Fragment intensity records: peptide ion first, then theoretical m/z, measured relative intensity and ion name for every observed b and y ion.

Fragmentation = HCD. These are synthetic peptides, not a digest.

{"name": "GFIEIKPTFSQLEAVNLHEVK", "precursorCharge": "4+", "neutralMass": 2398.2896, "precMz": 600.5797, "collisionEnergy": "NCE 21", "Mz": [147.11,205.10,246.18,318.18,375.22,427.24,447.22,455.26,456.25,512.28,519.78,560.31,560.81,571.31,576.32,614.00,624.83,640.35,651.70,681.38,683.87,694.71,732.41,739.41,757.40,807.93,838.48,856.45,886.50,909.52,920.50,1033.57,1038.56], "intensity": [2,28,3,13,1,1,7,4,5,2,9,5,2,5,14,10,1,4,17,1,8,63,100,3,2,1,2,14,1,3,1,2,2], "annotation": ["y1","b2","y2","b3","y3","y11+++","b4","y8++","y12+++","y4","y9++","b5","b10++","y15+++","y10++","y16+++","b11++","y11++","y17+++","b12++","y12++","y18+++","y19+++","y6","y13++","y14++","y7","y15++","b8","y8","y16++","b9","y9"]}

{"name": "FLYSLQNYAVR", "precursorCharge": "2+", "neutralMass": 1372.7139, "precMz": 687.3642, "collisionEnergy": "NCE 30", "Mz": [175.12,261.16,274.19,345.22,375.70,424.22,432.24,508.29,511.26,557.29,622.33,624.34,750.39,863.47,950.51,1113.57,1226.65], "intensity": [14,59,6,12,1,8,5,10,5,12,32,1,59,36,83,100,4], "annotation": ["y1","b2","y2","y3","y6++","b3","y7++","y4","b4","y9++","y5","b5","y6","y7","y8","y9","y10"]}

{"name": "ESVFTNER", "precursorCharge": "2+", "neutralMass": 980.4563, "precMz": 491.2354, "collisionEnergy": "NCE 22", "Mz": [175.12,217.08,304.16,316.15,333.66,383.20,418.20,426.71,519.25,666.32,765.39,852.42], "intensity": [4,13,7,10,33,13,39,1,98,100,20,3], "annotation": ["y1","b2","y2","b3","y5++","y6++","y3","y7++","y4","y5","y6","y7"]}

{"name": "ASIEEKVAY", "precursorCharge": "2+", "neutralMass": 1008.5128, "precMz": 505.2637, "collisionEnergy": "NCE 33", "Mz": [159.08,182.08,253.12,272.16,352.19,401.20,426.23,480.28,530.25,609.32,658.34,738.37,757.41,828.45,851.45,938.48], "intensity": [41,100,33,5,4,7,15,23,7,40,6,58,19,8,9,3], "annotation": ["b2","y1","y2","b3","y3","b4","y7++","y4","b5","y5","b6","y6","b7","b8","y7","y8"]}

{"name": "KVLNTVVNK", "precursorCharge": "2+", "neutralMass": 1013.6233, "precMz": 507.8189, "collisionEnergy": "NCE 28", "Mz": [147.11,228.17,261.16,328.21,341.25,360.22,455.30,459.29,556.35,560.34,655.41,674.38,754.48,787.47,868.53,886.54], "intensity": [30,26,66,4,13,32,4,9,9,15,17,28,26,100,11,49], "annotation": ["y1","b2","y2","b6++","b3","y3","b4","y4","b5","y5","b6","y6","b7","y7","b8","y8"]}

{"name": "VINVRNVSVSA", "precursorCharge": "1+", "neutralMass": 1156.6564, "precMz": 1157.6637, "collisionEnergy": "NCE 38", "Mz": [177.09,213.16,327.20,426.27,582.37,696.42,732.40,831.47,882.52,1068.62], "intensity": [3,40,100,16,31,15,8,8,7,6], "annotation": ["y2","b2","b3","b4","b5","b6","y7","y8","b8","b10"]}

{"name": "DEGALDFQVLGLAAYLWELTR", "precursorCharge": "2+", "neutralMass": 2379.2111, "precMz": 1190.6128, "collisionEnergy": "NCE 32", "Mz": [175.12,245.08,276.17,302.10,373.14,389.25,486.22,518.29,601.25,704.37,748.31,817.46,876.37,890.49,975.44,980.52,1051.56,1122.59,1235.68,1292.70,1405.78,1504.85,1632.91,1779.98,1895.01], "intensity": [22,16,7,53,45,22,24,17,14,20,10,20,7,10,8,24,39,55,22,100,77,31,14,6,5], "annotation": ["y1","b2","y2","b3","b4","y3","b5","y4","b6","y5","b7","y6","b8","y15++","b9","y7","y8","y9","y10","y11","y12","y13","y14","y15","y16"]}

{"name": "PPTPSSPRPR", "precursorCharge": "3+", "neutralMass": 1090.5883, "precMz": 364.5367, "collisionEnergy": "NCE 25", "Mz": [272.17,350.20,398.72,449.25,497.78,525.33,796.44], "intensity": [1,1,50,20,100,1,7], "annotation": ["y2","y6++","y7++","y8++","y9++","y4","y7"]}

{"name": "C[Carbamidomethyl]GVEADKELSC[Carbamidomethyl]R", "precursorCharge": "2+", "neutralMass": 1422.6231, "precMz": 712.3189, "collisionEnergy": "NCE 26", "Mz": [175.12,218.06,317.13,335.15,422.18,446.17,489.74,517.21,535.27,545.25,554.26,603.79,632.23,632.30,664.31,760.33,792.40,889.37,907.43,978.47,1002.46,1089.49,1107.51,1206.58], "intensity": [16,45,98,12,30,49,10,15,37,12,45,43,30,18,51,4,75,13,69,100,12,6,98,13], "annotation": ["y1","b2","b3","y2","y3","b4","y8++","b5","y4","b10++","y9++","y10++","b6","y11++","y5","b7","y6","b8","y7","y8","b9","b10","y9","y10"]}

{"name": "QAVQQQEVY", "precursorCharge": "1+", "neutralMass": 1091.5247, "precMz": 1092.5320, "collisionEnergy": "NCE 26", "Mz": [182.08,200.10,281.15,299.17,427.23,538.25,555.29,666.31,683.35,794.37,812.39,893.44,911.46], "intensity": [2,8,4,28,43,76,63,85,40,57,90,38,100], "annotation": ["y1","b2","y2","b3","b4","y4","b5","y5","b6","y6","b7","y7","b8"]}

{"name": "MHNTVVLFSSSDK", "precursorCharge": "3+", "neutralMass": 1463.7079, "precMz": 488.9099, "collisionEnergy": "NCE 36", "Mz": [147.11,262.14,269.11,349.17,383.15,436.20,484.20,523.24,583.27,670.30,682.33,783.39,795.42,882.46], "intensity": [63,38,81,44,29,50,58,100,54,98,42,40,13,10], "annotation": ["y1","y2","b2","y3","b3","y4","b4","y5","b5","y6","b6","y7","b7","y8"]}